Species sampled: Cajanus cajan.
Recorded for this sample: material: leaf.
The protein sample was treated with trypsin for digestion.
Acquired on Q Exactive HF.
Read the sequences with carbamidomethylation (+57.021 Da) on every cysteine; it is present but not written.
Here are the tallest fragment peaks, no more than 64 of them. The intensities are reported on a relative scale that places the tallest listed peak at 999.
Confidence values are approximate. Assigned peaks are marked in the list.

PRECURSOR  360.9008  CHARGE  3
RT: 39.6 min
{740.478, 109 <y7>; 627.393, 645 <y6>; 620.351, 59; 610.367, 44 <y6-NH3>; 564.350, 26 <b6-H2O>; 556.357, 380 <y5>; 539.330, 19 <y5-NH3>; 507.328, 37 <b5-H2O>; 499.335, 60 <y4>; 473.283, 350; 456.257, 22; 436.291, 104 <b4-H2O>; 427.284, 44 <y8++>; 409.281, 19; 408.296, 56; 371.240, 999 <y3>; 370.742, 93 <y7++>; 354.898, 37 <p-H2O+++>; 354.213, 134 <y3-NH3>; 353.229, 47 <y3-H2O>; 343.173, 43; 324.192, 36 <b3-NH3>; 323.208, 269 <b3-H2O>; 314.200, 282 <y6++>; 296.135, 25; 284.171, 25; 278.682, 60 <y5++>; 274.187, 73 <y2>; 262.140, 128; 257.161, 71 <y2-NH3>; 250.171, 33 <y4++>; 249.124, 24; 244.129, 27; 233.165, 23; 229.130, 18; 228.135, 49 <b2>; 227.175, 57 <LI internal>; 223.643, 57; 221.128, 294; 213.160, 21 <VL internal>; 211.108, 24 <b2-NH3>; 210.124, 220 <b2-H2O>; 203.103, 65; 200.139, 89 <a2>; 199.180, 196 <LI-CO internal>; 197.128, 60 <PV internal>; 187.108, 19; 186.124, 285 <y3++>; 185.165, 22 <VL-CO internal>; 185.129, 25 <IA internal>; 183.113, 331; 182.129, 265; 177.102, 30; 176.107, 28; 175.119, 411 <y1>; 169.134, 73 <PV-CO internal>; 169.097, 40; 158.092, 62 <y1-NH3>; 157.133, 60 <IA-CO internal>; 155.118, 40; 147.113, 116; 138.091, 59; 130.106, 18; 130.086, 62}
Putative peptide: QVLIAGKPVR
ID confidence: confident, 99%
Lower-ranked matches: nothing close
Formula: C49H89N15O12
Monoisotopic mass: 1079.6815 Da
Cleavages seen: 8 of 9
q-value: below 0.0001
From protein: Protein fluG (KK1_006403, A0A151U377)
Location: 197-206
Organism: Cajanus cajan
Order not shown by the fragments: Q1-V2